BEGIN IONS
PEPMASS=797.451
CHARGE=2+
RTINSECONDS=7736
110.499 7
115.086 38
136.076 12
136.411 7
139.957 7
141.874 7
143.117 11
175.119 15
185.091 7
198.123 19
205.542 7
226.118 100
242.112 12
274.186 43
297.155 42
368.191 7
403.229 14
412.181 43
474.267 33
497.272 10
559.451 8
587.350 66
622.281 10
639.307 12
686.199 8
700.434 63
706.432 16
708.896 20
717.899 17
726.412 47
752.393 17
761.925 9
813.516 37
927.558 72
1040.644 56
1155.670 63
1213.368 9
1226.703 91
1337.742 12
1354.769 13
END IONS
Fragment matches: y_1+ +R (175.119), y_2+ +V (274.186), y_3+ +E (403.229), y_4+ +A (474.267), y_5+ +L (587.350), y_6+ +I (700.434), y_7+ +L (813.516), y_8+ +N (927.558), y_9+ +L (1040.644), y_10+ +D (1155.670), y_11+ +A (1226.703), y_12+ +Q (1354.769), y_13++ +P (726.412), y_14++ +A (761.925), b_4+ (368.191), y_12-NH3+ (1337.742), y_13-NH3++ (717.899), a_2+ (115.086), int PQ-CO (198.123), int PQ (226.118), int APQ (297.155), int PQAD (412.181), int PQADLN (639.307)
Assignment: AAPQADLNLILAEVR (0.99)
Modified residues: none; Formula: C70H120N20O22; Monoisotopic mass: 1592.8886 Da; Intensity explained: 84%; Bond coverage: 14 of 14; From protein: Keratin, type I cytoskeletal 13-like (LOC115576003, A0A671WE89); Species: Sparus aurata; Measured neutral mass: 1592.887 Da; Peptide ends: one end was not made by the enzyme; Residues the ladder does not order: none

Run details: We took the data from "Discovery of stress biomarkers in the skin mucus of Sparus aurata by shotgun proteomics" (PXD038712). This sample is of Sparus aurata origin. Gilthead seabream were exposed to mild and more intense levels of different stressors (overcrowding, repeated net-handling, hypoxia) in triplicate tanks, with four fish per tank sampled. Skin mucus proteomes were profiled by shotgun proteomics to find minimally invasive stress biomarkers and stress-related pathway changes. Sample conditions: material: skin mucus; treatment: hypoxia. The proteins had been digested by trypsin. Measured on Q Exactive.